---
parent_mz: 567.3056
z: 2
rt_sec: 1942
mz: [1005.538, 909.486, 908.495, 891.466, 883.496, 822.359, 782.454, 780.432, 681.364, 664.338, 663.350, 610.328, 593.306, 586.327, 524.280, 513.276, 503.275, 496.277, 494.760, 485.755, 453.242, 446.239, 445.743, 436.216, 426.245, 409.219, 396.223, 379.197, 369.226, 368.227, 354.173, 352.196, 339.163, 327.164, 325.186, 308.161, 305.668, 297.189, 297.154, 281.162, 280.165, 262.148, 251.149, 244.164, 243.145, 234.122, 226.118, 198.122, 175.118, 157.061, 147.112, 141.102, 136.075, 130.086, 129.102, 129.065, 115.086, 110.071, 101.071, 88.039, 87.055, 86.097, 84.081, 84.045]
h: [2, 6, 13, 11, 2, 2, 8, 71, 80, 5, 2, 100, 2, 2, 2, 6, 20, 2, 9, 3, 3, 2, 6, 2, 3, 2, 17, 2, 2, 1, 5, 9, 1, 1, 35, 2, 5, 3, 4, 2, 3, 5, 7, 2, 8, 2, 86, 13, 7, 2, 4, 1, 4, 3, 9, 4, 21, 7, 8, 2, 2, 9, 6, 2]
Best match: GAPQVAPSGPPR - near certain
Molecular formula: C49H80N16O15
Calculated monoisotopic mass: 1132.5989 Da
Explained intensity: 80%
Bonds covered: 9 of 11
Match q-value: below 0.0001
Protein match: SAM domain-containing protein (MEDL_4681, A0A8S3PYR3)
Species: Mytilus edulis
Neutral mass: 1132.597 Da
Residues the ladder does not order: G1-A2
Peak identities: 175.118 [y(1)+]; 369.226 [y(3)+]; 426.245 [y(4)+]; 513.276 [y(5)+]; 610.328 [y(6)+]; 305.668 [y(6)++]; 681.364 [y(7)+]; 780.432 [y(8)+]; 908.495 [y(9)+]; 1005.538 [y(10)+]; 503.275 [y(10)++]; 129.065 [b(2)+]; 226.118 [b(3)+]; 354.173 [b(4)+]; 453.242 [b(5)+]; 524.280 [b(6)+]; 352.196 [y(3)-NH3+]; 409.219 [y(4)-NH3+]; 593.306 [y(6)-NH3+]; 297.154 [y(6)-NH3++]; 663.350 [y(7)-H2O+]; 664.338 [y(7)-NH3+]; 891.466 [y(9)-NH3+]; 445.743 [y(9)-H2O++]; 446.239 [y(9)-NH3++]; 494.760 [y(10)-NH3++]; 436.216 [b(5)-NH3+]; 101.071 [a(2)+]; 198.122 [a(3)+]; 325.186 [int(PQV)]; 339.163 [int(PSGP)]; 396.223 [int(APQV)]; 84.045 [Imm-Q-NH3]

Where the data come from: Sample organism: Mytilus edulis. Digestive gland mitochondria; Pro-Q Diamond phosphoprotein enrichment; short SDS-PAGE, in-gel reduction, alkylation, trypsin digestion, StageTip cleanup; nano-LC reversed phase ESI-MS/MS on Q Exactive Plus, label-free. Sample details: material: digestive gland mitochondria; extract: phosphoprotein enrichment; treatment: normoxic control. Proteins were subjected to digestion with trypsin.